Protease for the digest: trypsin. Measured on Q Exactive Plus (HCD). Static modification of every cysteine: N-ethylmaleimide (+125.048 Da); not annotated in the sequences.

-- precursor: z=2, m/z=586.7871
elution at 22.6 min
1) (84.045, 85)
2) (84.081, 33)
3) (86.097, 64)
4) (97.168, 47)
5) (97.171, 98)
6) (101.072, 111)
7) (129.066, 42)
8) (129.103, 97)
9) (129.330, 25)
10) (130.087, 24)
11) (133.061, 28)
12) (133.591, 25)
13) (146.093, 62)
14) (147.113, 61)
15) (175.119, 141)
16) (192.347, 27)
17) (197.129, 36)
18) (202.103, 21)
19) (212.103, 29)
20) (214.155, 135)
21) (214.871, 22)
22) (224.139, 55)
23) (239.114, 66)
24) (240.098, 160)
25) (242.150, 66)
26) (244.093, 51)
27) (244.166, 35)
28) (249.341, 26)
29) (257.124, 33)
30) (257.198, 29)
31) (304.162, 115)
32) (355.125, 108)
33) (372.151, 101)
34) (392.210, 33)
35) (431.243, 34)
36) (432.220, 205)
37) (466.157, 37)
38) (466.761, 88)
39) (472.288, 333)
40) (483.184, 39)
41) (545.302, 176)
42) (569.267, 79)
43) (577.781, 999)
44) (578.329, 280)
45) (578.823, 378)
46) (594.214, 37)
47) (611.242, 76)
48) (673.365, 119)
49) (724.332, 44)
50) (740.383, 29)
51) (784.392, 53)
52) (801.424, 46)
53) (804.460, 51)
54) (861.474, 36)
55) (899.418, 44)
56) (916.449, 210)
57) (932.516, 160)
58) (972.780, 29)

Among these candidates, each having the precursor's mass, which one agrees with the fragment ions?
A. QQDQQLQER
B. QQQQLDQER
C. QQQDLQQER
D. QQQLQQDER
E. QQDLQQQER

QQDQQLQER, listed as A.

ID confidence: firm
Annotated peaks:
Imm-E-H2O: 84.045
Imm-L/I: 86.097
a1: 101.072
y1: 175.119
int. QL-CO: 214.155
b2-H2O: 239.114
b2-NH3: 240.098
int. QL: 242.150
int. QD: 244.093
b2: 257.124
y2: 304.162
b3-NH3: 355.125
b3: 372.151
y6-H2O^2: 392.210
y3: 432.220
b4-NH3: 483.184
y4: 545.302
precursor-H2O^2: 577.781
b5-NH3: 611.242
y5: 673.365
b6-NH3: 724.332
y6-NH3: 784.392
y6: 801.424
y7-NH3: 899.418
y7: 916.449